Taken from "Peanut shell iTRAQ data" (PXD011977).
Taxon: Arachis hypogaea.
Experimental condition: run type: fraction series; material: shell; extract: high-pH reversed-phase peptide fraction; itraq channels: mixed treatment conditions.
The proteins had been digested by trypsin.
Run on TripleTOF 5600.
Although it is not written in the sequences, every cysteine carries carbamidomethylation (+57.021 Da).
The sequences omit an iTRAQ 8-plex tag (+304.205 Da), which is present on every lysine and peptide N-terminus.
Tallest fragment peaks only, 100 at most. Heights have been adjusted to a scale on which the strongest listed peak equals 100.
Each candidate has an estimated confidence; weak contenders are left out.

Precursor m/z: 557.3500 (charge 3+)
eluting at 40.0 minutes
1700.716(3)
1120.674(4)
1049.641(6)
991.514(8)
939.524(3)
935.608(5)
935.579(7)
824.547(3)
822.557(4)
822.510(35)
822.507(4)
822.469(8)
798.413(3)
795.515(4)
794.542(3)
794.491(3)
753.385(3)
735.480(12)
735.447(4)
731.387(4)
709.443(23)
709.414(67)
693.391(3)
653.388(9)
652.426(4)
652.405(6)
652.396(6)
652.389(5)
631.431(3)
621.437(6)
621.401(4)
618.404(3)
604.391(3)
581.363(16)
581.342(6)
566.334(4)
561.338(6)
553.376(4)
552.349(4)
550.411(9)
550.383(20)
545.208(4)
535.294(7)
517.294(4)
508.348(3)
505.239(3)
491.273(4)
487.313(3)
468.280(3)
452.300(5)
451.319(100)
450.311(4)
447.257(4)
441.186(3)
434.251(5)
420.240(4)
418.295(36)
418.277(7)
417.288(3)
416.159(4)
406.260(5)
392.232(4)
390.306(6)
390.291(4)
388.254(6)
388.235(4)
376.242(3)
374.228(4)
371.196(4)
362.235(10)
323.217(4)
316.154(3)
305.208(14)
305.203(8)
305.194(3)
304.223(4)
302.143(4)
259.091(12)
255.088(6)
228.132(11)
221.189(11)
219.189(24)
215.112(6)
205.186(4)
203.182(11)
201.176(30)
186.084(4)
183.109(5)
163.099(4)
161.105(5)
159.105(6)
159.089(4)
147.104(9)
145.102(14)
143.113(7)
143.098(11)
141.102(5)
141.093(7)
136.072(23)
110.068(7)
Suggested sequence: IYAGILNAVK
Conf.: very strong
Could also be: n/a
Modifications: only the fixed ones; Formula: C64[13C]14H132N18[15N]2O19; Precursor mass error: -6.4 ppm; Share of listed intensity explained: 34%; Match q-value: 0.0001; Precursor neutral mass: 1669.028 Da
Annotated peaks:
- a1, 390.306
- b1, 418.295
- y1, 451.319
- y2, 550.383
- a2, 553.376
- b2, 581.363
- y3-NH3, 604.391
- b3, 652.396
- b4, 709.414
- y4, 735.480
- b5, 822.507
- b6, 935.579
- b7, 1049.641
- b8, 1120.674